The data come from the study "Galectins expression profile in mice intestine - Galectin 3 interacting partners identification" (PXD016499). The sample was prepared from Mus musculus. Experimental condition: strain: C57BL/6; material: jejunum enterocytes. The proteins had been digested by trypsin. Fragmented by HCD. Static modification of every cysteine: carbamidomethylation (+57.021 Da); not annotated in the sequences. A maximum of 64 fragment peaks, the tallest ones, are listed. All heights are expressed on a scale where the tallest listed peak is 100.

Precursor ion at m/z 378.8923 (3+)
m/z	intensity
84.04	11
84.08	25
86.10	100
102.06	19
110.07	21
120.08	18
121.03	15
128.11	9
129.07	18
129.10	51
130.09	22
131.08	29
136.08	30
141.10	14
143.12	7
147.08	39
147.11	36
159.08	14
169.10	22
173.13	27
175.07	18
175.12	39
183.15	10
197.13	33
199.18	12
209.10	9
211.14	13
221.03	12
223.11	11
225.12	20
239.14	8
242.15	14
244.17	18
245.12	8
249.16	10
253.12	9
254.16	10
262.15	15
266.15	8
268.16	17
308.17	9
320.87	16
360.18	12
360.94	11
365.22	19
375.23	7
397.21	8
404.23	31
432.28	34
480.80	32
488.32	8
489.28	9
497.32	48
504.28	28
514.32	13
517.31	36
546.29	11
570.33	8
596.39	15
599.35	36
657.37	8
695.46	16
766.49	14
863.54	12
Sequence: SSPPAVVPRPK
How sure: very high
PTMs: none; Molecular formula: C51H87N15O14; Calculated mass: 1133.6557 Da; Precursor mass error: -0.5 ppm; Share of listed intensity explained: 35%; Source protein: Myosin XVB (Myo15b, I7HPW8); Residues: 2152-2162; Organism: Mus musculus; Neutral mass: 1133.655 Da; Order not shown by the fragments: P8-R9
Peak identities:
- imm K-NH3, 84.08
- y1-H2O, 129.10
- y1-NH3, 130.09
- a2, 147.08
- y1, 147.11
- b2, 175.07
- y2, 244.17
- PPA internal, 266.15
- PAV internal, 268.16
- y9³⁺, 320.87
- PPAV internal, 365.22
- y8²⁺, 432.28
- y9²⁺, 480.80
- y4, 497.32
- y5, 596.39
- y6, 695.46
- y7, 766.49
- y8, 863.54